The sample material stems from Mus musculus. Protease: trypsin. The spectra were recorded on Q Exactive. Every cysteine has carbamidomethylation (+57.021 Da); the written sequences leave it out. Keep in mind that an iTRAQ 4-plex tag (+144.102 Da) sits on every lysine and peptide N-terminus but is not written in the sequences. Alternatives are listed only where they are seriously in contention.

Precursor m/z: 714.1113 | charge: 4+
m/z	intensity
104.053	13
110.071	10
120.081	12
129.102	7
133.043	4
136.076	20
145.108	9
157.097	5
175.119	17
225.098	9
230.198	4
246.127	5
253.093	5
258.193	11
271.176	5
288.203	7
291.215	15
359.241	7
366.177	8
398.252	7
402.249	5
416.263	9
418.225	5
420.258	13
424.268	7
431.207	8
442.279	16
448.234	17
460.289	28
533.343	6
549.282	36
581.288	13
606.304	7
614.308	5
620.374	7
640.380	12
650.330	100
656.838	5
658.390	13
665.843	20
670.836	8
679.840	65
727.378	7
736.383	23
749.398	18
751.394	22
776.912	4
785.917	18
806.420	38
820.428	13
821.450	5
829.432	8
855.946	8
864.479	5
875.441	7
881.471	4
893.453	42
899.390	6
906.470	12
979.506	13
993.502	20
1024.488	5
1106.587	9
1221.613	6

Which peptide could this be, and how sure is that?
  LTTPTYGDLN(deam)HLVSATMSGVTTCLR (very high)

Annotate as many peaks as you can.
- 175.119: y1
- 288.203: y2
- 448.234: y3
- 549.282: y4
- 650.330: y5
- 749.398: y6
- 806.420: y7
- 893.453: y8
- 1024.488: y9
- 258.193: b1
- 359.241: b2
- 460.289: b3
- 658.390: b5
- 821.450: b6
- 993.502: b8
- 1106.587: b9
- 1221.613: b10
- 679.840: b11++
- 736.383: b12++
- 785.917: b13++
- 829.432: b14++
- 271.176: y2-NH3
- 431.207: y3-NH3
- 875.441: y8-H2O
- 442.279: b3-H2O
- 640.380: b5-H2O
- 670.836: b11-H2O++
- 727.378: b12-H2O++
- 776.912: b13-H2O++
- 820.428: b14-H2O++
- 855.946: b15-H2O++
- 906.470: b16-H2O++
- 230.198: a1
- 129.102: GV-CO internal
- 157.097: GV internal
- 225.098: N(deam)H-CO internal
- 253.093: N(deam)H internal
- 366.177: LN(deam)H internal
- 104.053: immonium M
- 110.071: immonium H
- 133.043: immonium C(cam)
- 136.076: immonium Y
- 145.108: whole tag

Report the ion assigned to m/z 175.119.
You are looking at y1 at m/z 175.119, which corresponds to the last residue (R), charge 1+.

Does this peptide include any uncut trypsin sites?
No.

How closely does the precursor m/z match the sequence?
Calculated m/z: 714.1115; error: -0.3 ppm.